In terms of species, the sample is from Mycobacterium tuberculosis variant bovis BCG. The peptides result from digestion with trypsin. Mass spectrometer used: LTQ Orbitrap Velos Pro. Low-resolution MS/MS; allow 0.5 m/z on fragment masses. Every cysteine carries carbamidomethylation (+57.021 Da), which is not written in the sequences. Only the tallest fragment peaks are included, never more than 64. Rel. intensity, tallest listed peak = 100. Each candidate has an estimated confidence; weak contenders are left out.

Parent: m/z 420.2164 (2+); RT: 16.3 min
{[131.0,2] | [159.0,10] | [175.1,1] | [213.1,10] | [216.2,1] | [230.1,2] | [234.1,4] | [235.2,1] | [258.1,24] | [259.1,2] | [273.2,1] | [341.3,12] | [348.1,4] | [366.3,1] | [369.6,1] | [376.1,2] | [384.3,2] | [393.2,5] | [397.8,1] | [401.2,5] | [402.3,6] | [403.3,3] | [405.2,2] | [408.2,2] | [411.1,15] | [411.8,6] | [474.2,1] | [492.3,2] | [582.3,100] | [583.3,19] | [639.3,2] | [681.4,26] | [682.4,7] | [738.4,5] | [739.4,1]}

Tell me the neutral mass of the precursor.
By the relation M = (m/z − 1.00728) × 2, M is 838.418 Da.

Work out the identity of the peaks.
234.1 (y2), 348.1 (y3), 582.3 (y5), 681.4 (y6), 341.3 (y6^2), 738.4 (y7), 159.0 (b2), 258.1 (b3), 492.3 (b5), 401.2 (y4-18), 402.3 (y4-17), 131.0 (a2), 393.2 (a4), 411.1 (precursor-18^2), 583.3 (y5 M+1), 682.4 (y6 M+1), 739.4 (y7 M+1)

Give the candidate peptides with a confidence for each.
- TGVYANSK	near certain

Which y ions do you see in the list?
y2, y3, y5, y6 and y7.

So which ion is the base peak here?
The ion y5 accounts for m/z 582.3: the last 5 residues (YANSK), charge 1+.